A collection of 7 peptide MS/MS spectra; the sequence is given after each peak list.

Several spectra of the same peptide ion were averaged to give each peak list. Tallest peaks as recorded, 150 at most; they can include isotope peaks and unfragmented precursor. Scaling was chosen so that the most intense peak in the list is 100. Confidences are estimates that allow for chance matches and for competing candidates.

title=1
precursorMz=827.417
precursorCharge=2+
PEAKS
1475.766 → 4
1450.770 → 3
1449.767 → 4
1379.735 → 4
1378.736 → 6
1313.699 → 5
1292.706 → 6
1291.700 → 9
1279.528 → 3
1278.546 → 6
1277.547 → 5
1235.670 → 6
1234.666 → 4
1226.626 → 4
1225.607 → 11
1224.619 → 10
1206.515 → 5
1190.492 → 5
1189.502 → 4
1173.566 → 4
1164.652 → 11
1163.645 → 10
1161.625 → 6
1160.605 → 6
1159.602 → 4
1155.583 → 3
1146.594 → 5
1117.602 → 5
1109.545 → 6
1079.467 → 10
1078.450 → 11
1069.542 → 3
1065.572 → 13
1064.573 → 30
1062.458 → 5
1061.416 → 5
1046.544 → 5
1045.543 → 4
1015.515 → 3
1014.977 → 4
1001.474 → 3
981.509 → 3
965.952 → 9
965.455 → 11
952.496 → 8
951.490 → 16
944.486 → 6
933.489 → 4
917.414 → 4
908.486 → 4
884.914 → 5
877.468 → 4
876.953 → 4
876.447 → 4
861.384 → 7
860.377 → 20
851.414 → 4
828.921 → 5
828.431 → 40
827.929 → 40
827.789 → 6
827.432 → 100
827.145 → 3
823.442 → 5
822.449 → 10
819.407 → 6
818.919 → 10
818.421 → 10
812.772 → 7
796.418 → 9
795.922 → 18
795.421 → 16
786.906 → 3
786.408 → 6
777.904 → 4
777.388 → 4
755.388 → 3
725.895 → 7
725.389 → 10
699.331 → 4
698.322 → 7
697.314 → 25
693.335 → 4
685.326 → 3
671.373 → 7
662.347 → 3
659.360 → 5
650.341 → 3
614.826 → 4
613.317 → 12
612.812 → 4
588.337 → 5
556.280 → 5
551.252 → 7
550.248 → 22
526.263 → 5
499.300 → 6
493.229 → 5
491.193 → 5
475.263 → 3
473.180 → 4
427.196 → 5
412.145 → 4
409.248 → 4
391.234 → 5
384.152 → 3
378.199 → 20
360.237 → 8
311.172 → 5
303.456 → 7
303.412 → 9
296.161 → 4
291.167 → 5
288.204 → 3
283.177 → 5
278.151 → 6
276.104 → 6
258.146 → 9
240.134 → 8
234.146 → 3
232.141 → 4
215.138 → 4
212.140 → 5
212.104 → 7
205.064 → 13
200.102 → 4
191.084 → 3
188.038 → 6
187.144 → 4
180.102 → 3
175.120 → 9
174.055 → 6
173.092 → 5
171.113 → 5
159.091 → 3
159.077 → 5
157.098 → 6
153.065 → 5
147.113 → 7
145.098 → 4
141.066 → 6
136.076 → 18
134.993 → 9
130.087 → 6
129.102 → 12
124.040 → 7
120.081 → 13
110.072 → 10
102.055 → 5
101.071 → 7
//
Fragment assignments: y9 at 1064.573 | precursor-CH4SO^2 isotope at 795.922 | y8 at 951.490 | precursor-CH4SO^2 at 795.421 | y9 isotope at 1065.572 | F immonium at 120.081 | b2 at 205.064 | y10 isotope at 1164.652 | precursor-H2O^2 isotope at 818.919 | y10 at 1163.645 | precursor-H2O^2 at 818.421 | y14^2 at 725.389 | y7 at 822.449 | precursor-CH4SO^2 2nd isotope at 796.418 | y1 at 175.120 | y12 at 1291.700 | y8 isotope at 952.496 | y3 at 360.237 | y14^2 isotope at 725.895 | b3-CH4SO at 212.104 | b2-CH4SO at 141.066 | y13 at 1378.736 | b3 at 276.104 | y12 isotope at 1292.706 | b6-CH4SO at 427.196 | y7 isotope at 823.442 | b6 at 491.193 | b7-CH4SO at 526.263 | E immonium at 102.055 | y8-H2O at 933.489 | y2 at 232.141 | b6-H2O at 473.180 | y14 at 1449.767 | y13 isotope at 1379.735 | y14 isotope at 1450.770 | y4 at 475.263
Sequences that fit:
- GM[Oxidation]ASGAVIESFLDKGR (prob. 0.99)
Intensity explained: 27% | Cleavages seen: 11 of 15 | Residues whose order the peaks leave open: G1-M2, G5-A6, S10-L12

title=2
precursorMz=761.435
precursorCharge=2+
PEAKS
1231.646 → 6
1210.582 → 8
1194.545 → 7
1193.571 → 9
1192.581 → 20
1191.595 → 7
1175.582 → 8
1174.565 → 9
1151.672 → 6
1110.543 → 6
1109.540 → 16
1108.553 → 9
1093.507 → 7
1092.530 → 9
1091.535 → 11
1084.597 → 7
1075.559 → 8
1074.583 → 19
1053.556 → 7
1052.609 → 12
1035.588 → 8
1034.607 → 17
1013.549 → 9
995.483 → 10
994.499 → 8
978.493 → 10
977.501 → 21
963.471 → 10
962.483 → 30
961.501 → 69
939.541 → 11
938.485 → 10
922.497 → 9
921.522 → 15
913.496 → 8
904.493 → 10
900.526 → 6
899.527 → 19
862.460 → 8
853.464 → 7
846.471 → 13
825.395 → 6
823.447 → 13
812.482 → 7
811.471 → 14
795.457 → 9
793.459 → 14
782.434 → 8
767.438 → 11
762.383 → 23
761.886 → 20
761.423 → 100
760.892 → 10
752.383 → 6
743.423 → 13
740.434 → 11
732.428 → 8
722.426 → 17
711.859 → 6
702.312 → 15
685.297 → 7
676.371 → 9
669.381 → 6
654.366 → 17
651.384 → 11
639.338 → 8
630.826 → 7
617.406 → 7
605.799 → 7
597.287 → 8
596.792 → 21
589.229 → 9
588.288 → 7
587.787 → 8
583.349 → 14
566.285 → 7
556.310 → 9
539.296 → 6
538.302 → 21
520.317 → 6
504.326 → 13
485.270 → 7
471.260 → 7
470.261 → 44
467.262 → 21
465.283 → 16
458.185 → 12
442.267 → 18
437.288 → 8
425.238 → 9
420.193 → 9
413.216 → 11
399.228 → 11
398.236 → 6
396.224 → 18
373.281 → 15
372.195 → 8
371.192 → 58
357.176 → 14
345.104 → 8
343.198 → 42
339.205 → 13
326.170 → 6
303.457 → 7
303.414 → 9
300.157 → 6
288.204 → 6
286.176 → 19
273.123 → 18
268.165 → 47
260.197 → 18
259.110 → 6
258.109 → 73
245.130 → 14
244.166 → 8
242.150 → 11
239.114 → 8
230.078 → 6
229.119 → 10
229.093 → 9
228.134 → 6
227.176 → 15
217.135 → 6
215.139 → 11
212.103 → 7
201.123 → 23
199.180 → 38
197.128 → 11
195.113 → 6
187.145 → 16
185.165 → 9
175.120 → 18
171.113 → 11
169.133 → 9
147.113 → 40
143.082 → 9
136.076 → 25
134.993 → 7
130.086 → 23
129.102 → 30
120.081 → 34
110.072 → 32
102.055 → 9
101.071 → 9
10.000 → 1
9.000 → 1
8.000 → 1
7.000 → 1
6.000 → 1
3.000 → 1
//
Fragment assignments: b3 at 258.109 | b4 at 371.192 | y2-H2O at 268.165 | b5 at 470.261 | a4 at 343.198 | y2 at 286.176 | y4-H2O at 396.224 | a5 at 442.267 | b6 at 583.349 | y9 at 811.471 | y3-H2O at 339.205 | y11 at 1052.609 | y8 at 740.434 | y1-H2O at 171.113 | b2 at 143.082 | y6 at 556.310 | y10-NH3 at 922.497 | Q immonium at 101.071 | b8 at 782.434 | b4 isotope at 372.195 | y11-NH3 at 1035.588 | b5 isotope at 471.260 | y9 isotope at 812.482 | y5 at 485.270 | y12 at 1151.672 | b3 isotope at 259.110
Sequences that fit:
- AADIVLQAAIAAGAPK[Acetyl] (prob. 0.99)
Intensity explained: 24% | Cleavages seen: 10 of 15 | Residues whose order the peaks leave open: A9-I10, A12-A14, P15-K16

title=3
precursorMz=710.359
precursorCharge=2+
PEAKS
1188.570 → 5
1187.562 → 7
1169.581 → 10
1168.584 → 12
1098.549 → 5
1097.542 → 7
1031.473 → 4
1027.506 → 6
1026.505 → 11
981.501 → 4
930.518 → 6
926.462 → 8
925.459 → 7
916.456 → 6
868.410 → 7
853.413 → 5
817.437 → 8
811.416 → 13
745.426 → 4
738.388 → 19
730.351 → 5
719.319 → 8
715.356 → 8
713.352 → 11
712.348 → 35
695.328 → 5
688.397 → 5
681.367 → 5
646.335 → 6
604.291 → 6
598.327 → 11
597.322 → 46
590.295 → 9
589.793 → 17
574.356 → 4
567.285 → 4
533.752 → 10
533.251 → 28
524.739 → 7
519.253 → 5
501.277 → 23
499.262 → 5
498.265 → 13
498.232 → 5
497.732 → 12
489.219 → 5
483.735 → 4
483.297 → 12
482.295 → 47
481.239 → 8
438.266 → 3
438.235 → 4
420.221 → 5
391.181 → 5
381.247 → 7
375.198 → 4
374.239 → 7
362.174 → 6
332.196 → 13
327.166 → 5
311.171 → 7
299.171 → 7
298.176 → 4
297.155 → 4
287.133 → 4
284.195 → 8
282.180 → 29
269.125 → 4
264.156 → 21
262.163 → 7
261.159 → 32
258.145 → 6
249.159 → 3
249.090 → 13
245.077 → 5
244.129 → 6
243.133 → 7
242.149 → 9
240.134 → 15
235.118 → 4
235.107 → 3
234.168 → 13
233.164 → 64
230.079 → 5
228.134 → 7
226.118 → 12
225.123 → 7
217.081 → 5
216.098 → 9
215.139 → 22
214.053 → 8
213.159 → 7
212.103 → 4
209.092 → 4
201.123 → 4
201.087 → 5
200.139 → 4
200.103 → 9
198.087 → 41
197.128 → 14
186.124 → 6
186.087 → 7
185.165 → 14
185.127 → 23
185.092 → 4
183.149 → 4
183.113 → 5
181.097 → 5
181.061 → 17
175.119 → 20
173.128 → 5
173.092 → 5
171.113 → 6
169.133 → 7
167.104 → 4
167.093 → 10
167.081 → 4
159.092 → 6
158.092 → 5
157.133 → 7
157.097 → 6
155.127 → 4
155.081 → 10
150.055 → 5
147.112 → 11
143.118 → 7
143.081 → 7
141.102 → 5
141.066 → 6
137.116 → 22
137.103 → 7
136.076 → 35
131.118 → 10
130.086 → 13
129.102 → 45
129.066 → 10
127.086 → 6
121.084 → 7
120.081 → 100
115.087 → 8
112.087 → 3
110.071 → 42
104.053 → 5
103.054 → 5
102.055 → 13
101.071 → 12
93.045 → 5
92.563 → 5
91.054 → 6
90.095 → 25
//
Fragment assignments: F immonium at 120.081 | a2 at 233.164 | b2 at 261.159 | y1 at 175.119 | a2 isotope at 234.168 | b3 at 332.196 | F immonium isotope at 121.084 | b2 isotope at 262.163 | y8 at 916.456 | y1-NH3 at 158.092 | b10-H2O at 1031.473 | R-NH3 immonium at 112.087
Sequences that fit:
- FIAATN[Deamidated]VN[Deamidated]DTVPR (prob. 0.85)
Intensity explained: 17% | Cleavages seen: 4 of 12 | Residues whose order the peaks leave open: F1-I2, A4-T5, N6-P12

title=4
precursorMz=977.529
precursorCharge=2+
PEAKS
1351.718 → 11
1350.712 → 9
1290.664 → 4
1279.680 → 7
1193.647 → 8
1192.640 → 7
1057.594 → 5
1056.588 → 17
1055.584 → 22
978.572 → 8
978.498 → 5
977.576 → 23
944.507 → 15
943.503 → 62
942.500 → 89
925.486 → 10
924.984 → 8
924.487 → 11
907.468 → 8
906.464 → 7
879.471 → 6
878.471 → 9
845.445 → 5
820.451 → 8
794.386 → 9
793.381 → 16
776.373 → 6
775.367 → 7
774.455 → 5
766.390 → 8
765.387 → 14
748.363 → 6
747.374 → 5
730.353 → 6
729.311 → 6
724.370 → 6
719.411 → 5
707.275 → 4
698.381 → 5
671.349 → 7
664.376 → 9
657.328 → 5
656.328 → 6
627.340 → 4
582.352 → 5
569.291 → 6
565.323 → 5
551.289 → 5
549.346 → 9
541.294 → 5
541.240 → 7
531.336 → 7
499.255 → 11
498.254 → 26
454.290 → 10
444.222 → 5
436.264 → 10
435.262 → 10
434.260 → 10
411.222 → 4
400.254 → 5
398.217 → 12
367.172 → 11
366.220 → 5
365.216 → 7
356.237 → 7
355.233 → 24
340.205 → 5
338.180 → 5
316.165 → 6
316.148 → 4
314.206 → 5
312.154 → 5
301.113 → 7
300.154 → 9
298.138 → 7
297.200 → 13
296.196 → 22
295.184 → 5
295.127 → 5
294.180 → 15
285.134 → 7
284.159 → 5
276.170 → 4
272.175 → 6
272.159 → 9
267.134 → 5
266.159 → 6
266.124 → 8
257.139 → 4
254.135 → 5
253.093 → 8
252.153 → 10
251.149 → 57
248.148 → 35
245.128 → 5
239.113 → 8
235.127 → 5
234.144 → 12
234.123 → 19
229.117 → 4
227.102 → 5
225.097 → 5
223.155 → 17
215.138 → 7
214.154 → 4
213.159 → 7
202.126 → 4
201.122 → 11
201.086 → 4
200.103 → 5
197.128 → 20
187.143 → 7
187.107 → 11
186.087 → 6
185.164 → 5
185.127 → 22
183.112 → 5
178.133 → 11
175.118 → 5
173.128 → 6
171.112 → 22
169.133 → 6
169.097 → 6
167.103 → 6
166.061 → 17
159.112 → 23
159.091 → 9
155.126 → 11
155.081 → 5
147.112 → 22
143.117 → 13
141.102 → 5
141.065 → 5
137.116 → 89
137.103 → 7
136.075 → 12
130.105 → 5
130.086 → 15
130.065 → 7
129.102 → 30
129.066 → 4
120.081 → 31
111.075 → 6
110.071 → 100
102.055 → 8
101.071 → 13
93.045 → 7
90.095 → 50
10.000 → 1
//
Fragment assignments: H immonium at 110.071 | y1-H2O at 137.116 | b2 at 171.112 | Q immonium at 101.071 | a2 at 143.117 | y1 at 155.126 | y3 at 454.290 | a3 at 272.159 | b5 at 549.346 | b6 at 664.376 | W immonium at 159.091 | b3 at 300.154 | y6 at 820.451 | E immonium at 102.055 | b5-H2O at 531.336 | H immonium isotope at 111.075 | y5 at 719.411 | y4-NH3 at 565.323 | y4 at 582.352 | y10 at 1290.664
Sequences that fit:
- VAEK[Label:13C(6)15N(2)]IDGQWVTHQWLK[Label:13C(6)15N(2)] (prob. 0.99)
Intensity explained: 20% | Cleavages seen: 9 of 15 | Residues whose order the peaks leave open: V1-A2, K4-I5, G7-V10, W14-L15

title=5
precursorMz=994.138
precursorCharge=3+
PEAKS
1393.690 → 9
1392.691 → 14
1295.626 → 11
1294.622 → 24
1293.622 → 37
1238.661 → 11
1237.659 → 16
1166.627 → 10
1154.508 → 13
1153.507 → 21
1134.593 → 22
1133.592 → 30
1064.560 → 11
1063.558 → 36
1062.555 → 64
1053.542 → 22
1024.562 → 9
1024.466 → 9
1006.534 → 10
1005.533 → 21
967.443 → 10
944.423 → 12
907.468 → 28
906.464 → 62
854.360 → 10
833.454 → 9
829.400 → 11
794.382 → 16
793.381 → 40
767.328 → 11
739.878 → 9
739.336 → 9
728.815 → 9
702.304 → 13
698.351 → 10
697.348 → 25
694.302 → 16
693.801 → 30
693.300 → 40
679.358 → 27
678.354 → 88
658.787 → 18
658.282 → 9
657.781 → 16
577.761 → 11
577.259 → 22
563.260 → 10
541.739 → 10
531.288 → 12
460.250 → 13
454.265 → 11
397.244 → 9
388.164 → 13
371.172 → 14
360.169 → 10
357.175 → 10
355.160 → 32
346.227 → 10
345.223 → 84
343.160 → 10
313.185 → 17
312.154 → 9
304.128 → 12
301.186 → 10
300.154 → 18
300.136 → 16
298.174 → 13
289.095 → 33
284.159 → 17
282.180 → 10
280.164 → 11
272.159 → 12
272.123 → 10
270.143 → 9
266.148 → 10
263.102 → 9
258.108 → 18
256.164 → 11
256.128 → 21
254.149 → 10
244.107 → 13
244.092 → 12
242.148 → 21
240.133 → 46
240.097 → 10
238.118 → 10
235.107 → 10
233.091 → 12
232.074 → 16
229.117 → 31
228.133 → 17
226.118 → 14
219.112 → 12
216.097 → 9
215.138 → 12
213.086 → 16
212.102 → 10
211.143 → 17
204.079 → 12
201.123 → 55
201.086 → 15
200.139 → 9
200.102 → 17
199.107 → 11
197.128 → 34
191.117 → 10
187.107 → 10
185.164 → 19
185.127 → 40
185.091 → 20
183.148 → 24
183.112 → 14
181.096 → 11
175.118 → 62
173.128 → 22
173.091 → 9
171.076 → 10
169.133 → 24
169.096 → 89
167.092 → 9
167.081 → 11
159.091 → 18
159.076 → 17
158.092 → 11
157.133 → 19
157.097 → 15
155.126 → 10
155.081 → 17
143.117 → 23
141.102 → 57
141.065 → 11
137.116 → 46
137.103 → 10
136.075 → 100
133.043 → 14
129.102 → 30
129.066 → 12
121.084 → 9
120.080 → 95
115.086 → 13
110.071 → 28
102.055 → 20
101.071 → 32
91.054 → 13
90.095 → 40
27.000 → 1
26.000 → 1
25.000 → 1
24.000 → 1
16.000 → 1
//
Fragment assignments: Y immonium at 136.075 | F immonium at 120.080 | b2 at 169.096 | y6 at 678.354 | y3 at 345.223 | y10 at 1062.555 | y8 at 906.464 | y1 at 175.118 | a2 at 141.102 | SL internal at 201.123 | b3 at 240.133 | y7 at 793.381 | b14-H2O^2 at 693.300 | AL internal at 185.127 | y10 isotope at 1063.558 | AG-CO internal at 101.071 | ID internal at 229.117 | y11 at 1133.592 | b14-H2O^2 isotope at 693.801 | GV-CO internal at 129.102 | y8 isotope at 907.468 | H immonium at 110.071 | y6 isotope at 679.358 | b12^2 at 577.259 | SL-CO internal at 173.128 | y11 isotope at 1134.593 | b12 at 1153.507 | y9 at 1005.533 | E immonium at 102.055 | AL-CO internal at 157.133 | LGE internal at 300.154 | ADA internal at 258.108 | b13^2 at 658.787 | AGV internal at 228.133 | SA internal at 159.076 | PAM internal at 300.136 | y7 isotope at 794.382 | b14-H2O^2 2nd isotope at 694.302 | GV internal at 157.097 | SL-H2O internal at 183.112 | b4 at 371.172 | b14^2 at 702.304 | y4 at 460.250 | b12 isotope at 1154.508 | y5 at 531.288 | SAL internal at 272.159 | AG internal at 129.066 | FA internal at 219.112 | y10 2nd isotope at 1064.560 | b8 at 767.328 | y1-NH3 at 158.092 | SA-H2O internal at 141.065 | b12^2 isotope at 577.761 | SAL-H2O internal at 254.149 | y3 isotope at 346.227 | FA-CO internal at 191.117 | b9 at 854.360 | DF-CO internal at 235.107 | y9 isotope at 1006.534 | b10 at 967.443 | ADAV internal at 357.175 | y5^2 at 266.148 | F immonium isotope at 121.084 | b11 at 1024.466 | a8 at 739.336 | DF internal at 263.102 | b15-H2O^2 at 728.815
Sequences that fit:
- APAMMAGHSLGEYSALVC[Carboxymethyl]AGVIDFADAVR (prob. 0.99)
Intensity explained: 60% | Cleavages seen: 20 of 28 | Residues whose order the peaks leave open: A1-P2, M5-H8, A15-C18, A27-V28

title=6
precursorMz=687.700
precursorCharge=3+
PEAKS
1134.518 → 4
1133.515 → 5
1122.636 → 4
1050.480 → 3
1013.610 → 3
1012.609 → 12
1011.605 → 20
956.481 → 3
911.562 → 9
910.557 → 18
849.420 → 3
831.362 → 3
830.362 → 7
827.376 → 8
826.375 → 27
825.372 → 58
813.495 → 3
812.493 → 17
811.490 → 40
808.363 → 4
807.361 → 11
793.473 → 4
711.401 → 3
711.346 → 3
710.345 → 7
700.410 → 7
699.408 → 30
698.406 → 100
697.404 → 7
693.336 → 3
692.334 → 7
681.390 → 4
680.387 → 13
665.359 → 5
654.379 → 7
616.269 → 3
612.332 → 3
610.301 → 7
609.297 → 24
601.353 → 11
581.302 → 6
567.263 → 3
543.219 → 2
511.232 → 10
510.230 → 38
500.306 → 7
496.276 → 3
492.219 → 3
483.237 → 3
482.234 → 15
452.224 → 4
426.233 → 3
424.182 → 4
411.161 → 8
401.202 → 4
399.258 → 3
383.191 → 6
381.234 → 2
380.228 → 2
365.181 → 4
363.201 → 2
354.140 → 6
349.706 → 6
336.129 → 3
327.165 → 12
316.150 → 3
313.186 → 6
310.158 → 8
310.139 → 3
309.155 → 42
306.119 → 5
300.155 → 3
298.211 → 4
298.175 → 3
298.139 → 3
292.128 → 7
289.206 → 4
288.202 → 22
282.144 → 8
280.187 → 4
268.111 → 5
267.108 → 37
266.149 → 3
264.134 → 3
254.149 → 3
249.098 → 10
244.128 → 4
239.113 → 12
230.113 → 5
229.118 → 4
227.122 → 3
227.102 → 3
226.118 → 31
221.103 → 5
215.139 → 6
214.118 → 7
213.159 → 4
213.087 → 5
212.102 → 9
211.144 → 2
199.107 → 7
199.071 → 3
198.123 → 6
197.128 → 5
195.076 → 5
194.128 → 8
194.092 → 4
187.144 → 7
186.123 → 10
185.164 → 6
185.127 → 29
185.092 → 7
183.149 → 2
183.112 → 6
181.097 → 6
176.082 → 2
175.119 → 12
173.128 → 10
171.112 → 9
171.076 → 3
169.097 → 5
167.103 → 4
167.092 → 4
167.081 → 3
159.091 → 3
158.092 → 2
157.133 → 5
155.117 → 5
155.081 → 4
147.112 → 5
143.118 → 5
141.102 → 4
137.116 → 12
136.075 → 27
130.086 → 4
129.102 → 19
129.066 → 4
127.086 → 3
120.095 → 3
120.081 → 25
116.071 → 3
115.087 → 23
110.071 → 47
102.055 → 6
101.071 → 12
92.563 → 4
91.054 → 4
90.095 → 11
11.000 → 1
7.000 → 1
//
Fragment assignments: y6 at 698.406 | b8 at 825.372 | H immonium at 110.071 | PQT-H2O internal at 309.155 | y7 at 811.490 | b5 at 510.230 | b2 at 267.108 | PQ internal at 226.118 | y6 isotope at 699.408 | y1 at 185.127 | b8 isotope at 826.375 | b6 at 609.297 | y9 at 1011.605 | y8 at 910.557 | y7 isotope at 812.493 | a5 at 482.234 | PQT internal at 327.165 | Q immonium at 101.071 | a2 at 239.113 | y9 isotope at 1012.609 | y5 at 601.353 | b8-H2O at 807.361 | b5 isotope at 511.232 | b2-H2O at 249.098 | y8 isotope at 911.562 | QT-H2O internal at 212.102 | PT-CO internal at 171.112 | PTT-H2O internal at 282.144 | b8 2nd isotope at 827.376 | b4 at 411.161 | PQT-H2O internal isotope at 310.158 | DP-CO internal at 185.092 | b6 isotope at 610.301 | y4 at 500.306 | y6 2nd isotope at 700.410 | b7-H2O at 692.334 | b7 at 710.345 | PT internal at 199.107 | TL-CO internal at 187.144 | E immonium at 102.055 | PT-H2O internal at 181.097 | TL internal at 215.139 | y6^2 at 349.706 | a6 at 581.302 | VL-CO internal at 185.164 | PQ-CO internal at 198.123 | b3 at 354.140 | DP internal at 213.087 | TL-H2O internal at 197.128 | b11-H2O at 1133.515 | b2 isotope at 268.111 | QT internal at 230.113 | SGV internal at 244.128 | b8-H2O isotope at 808.363 | VL internal at 213.159 | b11-H2O isotope at 1134.518 | y10-NH3 at 1122.636 | y2 at 298.211 | PTTT internal at 401.202 | y7-H2O at 793.473 | b11-H2O^2 at 567.263 | y7 2nd isotope at 813.495 | b5-H2O at 492.219 | PTT internal at 300.155 | VTD-H2O internal at 298.139 | b7-H2O isotope at 693.336 | y9 2nd isotope at 1013.610 | a5 isotope at 483.237 | y3 at 399.258 | PQ internal isotope at 227.122 | PQTV internal at 426.233 | b7 isotope at 711.346 | b3-H2O at 336.129 | b10 at 1050.480 | VTD internal at 316.150 | LP-CO internal at 183.149 | LP internal at 211.144
Sequences that fit:
- HESGVVTDPQTVLPTTTLR[Label:13C(6)15N(4)] (prob. 0.99)
Intensity explained: 69% | Cleavages seen: 16 of 18 | Residues whose order the peaks leave open: H1-E2, P9-Q10

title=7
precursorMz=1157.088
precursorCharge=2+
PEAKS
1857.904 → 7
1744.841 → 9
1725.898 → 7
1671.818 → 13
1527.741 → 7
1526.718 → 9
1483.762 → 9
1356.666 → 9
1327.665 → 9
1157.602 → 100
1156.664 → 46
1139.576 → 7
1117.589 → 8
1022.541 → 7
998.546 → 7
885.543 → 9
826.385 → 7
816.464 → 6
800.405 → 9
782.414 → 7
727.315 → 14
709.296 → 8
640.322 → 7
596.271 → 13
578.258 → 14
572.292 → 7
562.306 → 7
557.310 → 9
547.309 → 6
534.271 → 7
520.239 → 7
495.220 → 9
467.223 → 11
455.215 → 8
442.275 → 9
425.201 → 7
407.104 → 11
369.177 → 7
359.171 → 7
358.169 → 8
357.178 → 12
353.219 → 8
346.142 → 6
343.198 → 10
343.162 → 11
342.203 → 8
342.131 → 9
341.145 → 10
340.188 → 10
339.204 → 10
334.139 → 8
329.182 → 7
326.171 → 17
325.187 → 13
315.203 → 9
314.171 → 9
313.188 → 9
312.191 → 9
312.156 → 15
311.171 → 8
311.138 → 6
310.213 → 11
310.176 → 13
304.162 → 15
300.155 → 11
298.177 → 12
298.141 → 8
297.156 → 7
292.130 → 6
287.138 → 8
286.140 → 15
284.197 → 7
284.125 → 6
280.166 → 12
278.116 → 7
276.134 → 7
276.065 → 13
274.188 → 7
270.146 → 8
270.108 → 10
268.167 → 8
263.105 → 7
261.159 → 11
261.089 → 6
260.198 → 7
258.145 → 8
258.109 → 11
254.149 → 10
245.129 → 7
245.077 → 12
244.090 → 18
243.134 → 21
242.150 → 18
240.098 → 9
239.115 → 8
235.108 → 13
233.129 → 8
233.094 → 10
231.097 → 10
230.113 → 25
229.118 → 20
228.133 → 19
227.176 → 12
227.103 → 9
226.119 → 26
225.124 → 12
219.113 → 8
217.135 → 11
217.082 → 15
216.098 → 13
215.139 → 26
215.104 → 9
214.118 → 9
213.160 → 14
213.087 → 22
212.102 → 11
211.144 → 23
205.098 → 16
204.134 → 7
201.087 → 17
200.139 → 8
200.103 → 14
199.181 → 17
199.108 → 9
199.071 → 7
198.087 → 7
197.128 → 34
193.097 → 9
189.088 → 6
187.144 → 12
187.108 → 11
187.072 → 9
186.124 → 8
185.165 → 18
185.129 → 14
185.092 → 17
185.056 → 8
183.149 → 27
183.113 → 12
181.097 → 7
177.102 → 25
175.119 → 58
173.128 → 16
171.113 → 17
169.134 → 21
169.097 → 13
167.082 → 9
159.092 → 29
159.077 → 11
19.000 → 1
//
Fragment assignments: y1 at 175.119 | W immonium at 159.092 | b3 at 230.113 | b4-H2O at 325.187 | y15 at 1671.818 | b2 at 159.077 | b3-H2O at 212.102 | b4 at 343.198 | y13 at 1483.762 | y11 at 1327.665 | a4 at 315.203 | y2 at 274.188 | y16 at 1857.904
Sequences that fit:
- SAAILWGMGVTQFYQGVETVR (prob. 0.90)
Intensity explained: 11% | Cleavages seen: 9 of 20 | Residues whose order the peaks leave open: S1-A2, G7-M8, G9-V10, T11-T19

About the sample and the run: Organism(s): Escherichia coli. Acquired with HCD fragmentation.